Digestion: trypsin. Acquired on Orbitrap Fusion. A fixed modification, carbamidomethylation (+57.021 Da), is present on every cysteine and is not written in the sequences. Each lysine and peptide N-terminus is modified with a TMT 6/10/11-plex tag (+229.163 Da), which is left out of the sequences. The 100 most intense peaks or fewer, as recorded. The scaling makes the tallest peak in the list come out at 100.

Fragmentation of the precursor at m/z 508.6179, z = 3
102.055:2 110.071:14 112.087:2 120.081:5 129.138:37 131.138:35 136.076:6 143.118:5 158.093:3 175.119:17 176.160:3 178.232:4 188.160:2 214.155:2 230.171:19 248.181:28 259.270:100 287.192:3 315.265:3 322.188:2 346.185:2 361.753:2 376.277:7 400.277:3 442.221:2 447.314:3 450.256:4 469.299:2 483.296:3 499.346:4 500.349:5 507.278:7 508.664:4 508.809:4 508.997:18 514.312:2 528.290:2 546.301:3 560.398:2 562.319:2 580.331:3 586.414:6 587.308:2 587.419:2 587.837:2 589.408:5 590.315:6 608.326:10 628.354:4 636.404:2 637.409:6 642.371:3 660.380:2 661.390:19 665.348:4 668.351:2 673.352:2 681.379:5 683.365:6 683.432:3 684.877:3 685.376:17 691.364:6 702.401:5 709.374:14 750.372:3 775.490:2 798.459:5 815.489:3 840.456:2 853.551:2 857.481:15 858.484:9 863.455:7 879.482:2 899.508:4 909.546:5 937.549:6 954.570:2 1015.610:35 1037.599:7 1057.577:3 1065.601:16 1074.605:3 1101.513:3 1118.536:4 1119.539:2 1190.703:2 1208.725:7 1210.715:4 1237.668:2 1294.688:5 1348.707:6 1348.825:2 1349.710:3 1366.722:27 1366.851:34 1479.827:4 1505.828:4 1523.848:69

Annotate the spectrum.
ion	m/z
parent	1523.848
reporter	129.138
reporter	131.138
tag ion	230.171
y6-NH3	685.376
y1	175.119
b5	709.374
b4	608.326
b4-H2O	590.315
b5-H2O	691.364
imm. Y	136.076
y7-NH3	798.459
y6	702.401
a5	681.379
y8-NH3	899.508
y5-NH3	628.354
b2	450.256
a4	580.331
b1	287.192
y1-NH3	158.093
y7	815.489
y10-NH3	1057.577
y10	1074.605
imm. R-NH3	112.087
y4-NH3	514.312
y11	1237.668
b7	879.482

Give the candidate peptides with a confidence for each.
GYGTTLGNSLRR (90%)